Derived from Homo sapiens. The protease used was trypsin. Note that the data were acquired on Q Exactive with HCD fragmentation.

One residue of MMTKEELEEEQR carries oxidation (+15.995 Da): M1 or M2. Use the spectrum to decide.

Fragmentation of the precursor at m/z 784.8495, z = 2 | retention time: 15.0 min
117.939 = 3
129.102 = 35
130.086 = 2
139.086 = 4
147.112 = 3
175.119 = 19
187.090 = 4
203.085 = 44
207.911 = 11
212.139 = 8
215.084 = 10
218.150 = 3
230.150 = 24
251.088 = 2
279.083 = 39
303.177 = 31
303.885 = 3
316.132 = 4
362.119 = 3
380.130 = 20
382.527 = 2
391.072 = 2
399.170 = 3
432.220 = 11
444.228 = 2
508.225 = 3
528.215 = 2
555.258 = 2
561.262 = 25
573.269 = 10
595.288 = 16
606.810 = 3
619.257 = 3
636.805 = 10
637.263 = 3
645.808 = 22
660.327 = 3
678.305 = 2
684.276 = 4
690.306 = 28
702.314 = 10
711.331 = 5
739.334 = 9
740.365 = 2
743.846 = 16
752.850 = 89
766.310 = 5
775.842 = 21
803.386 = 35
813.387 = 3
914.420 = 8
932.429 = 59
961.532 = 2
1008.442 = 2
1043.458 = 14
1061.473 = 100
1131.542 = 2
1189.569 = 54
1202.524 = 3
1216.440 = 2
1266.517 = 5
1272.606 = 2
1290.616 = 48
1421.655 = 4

M1 accounts for y11²⁺ at 711.331 and y11 at 1421.655, which M2 cannot do. M1 is the modified position, so the peptide reads M[Oxidation]MTKEELEEEQR.

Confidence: 0.98
Identified fragments: y1 = 175.119; y2 = 303.177; y3 = 432.220; y4 = 561.262; y5 = 690.306; y6 = 803.386; y7 = 932.429; y8 = 1061.473; y9 = 1189.569; y9²⁺ = 595.288; y10 = 1290.616; y10²⁺ = 645.808; y11 = 1421.655; y11²⁺ = 711.331; b2 = 279.083; b3 = 380.130; b4 = 508.225; b5 = 637.263; b6 = 766.310; b8 = 1008.442; b10 = 1266.517; y7-H2O = 914.420; y8-H2O = 1043.458; y10-H2O = 1272.606; y10-H2O²⁺ = 636.805; b2-CH4SO = 215.084; b3-CH4SO = 316.132; b3-H2O = 362.119; b4-CH4SO = 444.228; b5-CH4SO = 573.269; b5-H2O = 619.257; b6-CH4SO = 702.314; b10-CH4SO = 1202.524; a2 = 251.088; precursor-CH4SO²⁺ = 752.850; precursor-H2O²⁺ = 775.842; int(TK-H2O) = 212.139; int(TK) = 230.150